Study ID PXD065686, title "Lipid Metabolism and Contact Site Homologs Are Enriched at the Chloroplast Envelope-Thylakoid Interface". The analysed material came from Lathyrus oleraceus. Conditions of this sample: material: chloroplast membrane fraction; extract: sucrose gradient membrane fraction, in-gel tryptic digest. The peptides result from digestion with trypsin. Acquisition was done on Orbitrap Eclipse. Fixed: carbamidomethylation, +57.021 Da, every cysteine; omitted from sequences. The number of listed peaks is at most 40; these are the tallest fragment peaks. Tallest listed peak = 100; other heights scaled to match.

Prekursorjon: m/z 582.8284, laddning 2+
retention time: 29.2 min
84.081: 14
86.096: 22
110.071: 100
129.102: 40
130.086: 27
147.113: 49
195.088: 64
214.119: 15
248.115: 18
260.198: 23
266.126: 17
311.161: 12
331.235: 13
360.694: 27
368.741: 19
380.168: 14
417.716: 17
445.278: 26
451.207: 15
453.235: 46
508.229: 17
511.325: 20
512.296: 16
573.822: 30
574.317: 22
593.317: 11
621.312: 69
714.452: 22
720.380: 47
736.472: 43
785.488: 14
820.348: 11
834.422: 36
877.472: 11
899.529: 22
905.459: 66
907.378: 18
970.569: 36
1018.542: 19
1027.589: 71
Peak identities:
  84.081 imm(K-17)
  86.096 imm(L/I)
  110.071 imm(H)
  129.102 y1-18
  130.086 y1-17
  147.113 y1
  195.088 b2
  214.119 internal VN
  248.115 b3-18
  260.198 y2
  266.126 b3
  311.161 b7^2
  331.235 y3
  360.694 b8^2
  380.168 b4
  417.716 b9^2
  445.278 y4
  451.207 b5
  453.235 b10^2
  508.229 b6
  573.822 p-18^2
  574.317 p-17^2
  593.317 a7
  621.312 b7
  714.452 y7
  720.380 b8
  785.488 y8
  834.422 b9
  877.472 a10
  899.529 y9
  905.459 b10
  970.569 y10
  1018.542 b11
  1027.589 y11
ID: HGANAGLVNALK - very strong
Chemical formula: C50H85N17O15 | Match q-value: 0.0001 | Measured neutral mass: 1163.642 Da | Residues whose order the peaks leave open: none